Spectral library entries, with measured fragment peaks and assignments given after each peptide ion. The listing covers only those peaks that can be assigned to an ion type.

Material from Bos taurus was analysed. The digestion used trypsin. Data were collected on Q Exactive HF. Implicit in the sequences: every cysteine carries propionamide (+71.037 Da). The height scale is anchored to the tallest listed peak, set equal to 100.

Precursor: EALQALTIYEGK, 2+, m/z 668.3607
101.071:44 <Q immonium>
129.103:34 <y1-H2O>
147.113:19 <y1>
173.092:30 <a2>
183.077:16 <b2-H2O>
201.087:79 <b2>
204.134:35 <y2>
242.150:52 <LQ internal>
296.161:19 <b3-H2O>
313.186:18 <ALQ internal>
424.215:31 <b4-H2O>
495.257:24 <b5-H2O>
496.241:52 <y4>
502.773:22 <y9-H2O++>
609.323:17 <y5>
710.372:55 <y6>
823.452:56 <y7>
894.490:100 <y8>
1005.528:27 <y9-NH3>
1022.550:27 <y9>
Conf.: 0.99

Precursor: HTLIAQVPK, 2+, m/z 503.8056
70.066:20 <P immonium>
72.081:25 <V immonium>
84.045:5 <Q-NH3 immonium>
84.081:15 <K-NH3 immonium>
86.097:27 <L/I immonium>
101.071:8 <Q immonium>
101.108:5 <K immonium>
110.071:87 <H immonium>
129.102:20 <y1-H2O>
147.113:18 <y1>
187.144:9 <TL-CO internal>
200.103:5 <AQ internal>
211.118:5 <a2>
215.138:6 <TL internal>
226.155:19 <y2-H2O>
239.114:35 <b2>
244.165:100 <y2>
343.235:7 <y3>
352.199:5 <b3>
412.253:5 <IAQV internal>
465.281:6 <b4>
494.800:50 <precursor-H2O++>
536.317:8 <b5>
542.329:5 <y5>
646.364:10 <b6-H2O>
655.412:6 <y6>
664.376:16 <b6>
745.433:16 <b7-H2O>
763.442:8 <b7>
768.492:11 <y7>
869.544:8 <y8>
Conf.: 0.99